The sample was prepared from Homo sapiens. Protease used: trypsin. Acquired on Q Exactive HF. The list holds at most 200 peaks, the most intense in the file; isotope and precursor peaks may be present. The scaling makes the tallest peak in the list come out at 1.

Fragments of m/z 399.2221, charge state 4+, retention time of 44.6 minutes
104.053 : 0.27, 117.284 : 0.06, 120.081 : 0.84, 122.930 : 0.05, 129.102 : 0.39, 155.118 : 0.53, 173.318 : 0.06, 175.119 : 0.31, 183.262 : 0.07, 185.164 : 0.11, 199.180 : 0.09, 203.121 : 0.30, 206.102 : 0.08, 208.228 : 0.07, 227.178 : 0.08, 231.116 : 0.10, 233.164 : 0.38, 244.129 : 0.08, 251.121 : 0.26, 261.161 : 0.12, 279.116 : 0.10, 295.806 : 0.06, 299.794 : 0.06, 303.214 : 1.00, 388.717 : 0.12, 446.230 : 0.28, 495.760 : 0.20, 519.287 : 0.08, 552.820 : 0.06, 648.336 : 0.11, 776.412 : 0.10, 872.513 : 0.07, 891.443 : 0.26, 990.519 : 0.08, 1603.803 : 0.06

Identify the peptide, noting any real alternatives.
- VMFLLVDKETDKR, probability 99%

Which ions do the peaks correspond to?
104.053  imm M
120.081  imm F
175.119  y1
203.121  a2
231.116  b2
233.164  internal FL-CO
244.129  internal DK
251.121  internal MF-CO
261.161  internal FL
279.116  internal MF
303.214  y2
388.717  y6^2
446.230  y7^2
495.760  y8^2
519.287  y4
648.336  y5
891.443  y7
990.519  y8

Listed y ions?
y1, y2, y4, y5, y6, y7 and y8.

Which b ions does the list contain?
b2.